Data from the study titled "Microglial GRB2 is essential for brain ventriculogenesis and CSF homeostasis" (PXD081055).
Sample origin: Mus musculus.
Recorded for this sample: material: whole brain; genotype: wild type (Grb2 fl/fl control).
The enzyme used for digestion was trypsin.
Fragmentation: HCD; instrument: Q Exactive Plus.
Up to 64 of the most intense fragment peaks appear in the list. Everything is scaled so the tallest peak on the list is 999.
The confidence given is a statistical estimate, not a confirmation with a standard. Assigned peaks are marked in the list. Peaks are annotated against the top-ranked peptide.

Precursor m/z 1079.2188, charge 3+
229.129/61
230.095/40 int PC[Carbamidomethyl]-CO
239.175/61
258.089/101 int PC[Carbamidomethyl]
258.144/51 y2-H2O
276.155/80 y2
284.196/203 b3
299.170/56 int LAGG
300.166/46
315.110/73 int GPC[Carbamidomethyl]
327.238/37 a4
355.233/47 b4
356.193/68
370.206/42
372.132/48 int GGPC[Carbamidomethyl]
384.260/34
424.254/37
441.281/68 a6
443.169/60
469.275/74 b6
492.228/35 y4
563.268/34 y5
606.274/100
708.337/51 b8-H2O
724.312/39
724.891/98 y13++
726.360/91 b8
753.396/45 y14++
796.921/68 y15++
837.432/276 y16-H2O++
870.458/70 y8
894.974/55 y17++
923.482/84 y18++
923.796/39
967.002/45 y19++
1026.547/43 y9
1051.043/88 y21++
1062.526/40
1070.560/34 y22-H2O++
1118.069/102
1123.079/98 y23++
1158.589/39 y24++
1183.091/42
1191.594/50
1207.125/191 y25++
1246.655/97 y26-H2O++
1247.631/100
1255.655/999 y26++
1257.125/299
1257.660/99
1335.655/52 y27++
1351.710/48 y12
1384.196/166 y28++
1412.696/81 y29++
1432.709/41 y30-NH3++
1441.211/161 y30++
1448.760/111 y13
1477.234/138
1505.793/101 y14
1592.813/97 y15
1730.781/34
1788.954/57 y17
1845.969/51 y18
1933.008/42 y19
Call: VALAGGPC[Carbamidomethyl]PPASGPASGPVSGPPVERPPLATDEK 0.99
PTMs: carbamidomethylation on C8; Error: +0.1 ppm; Cleavages seen: 22 of 33; Measured neutral mass: 3234.635 Da; Order taken from the database: V1-L3, S12-G13, P14-A15, P18-V19, P23-E25, P27-L29, T31-D32, E33-K34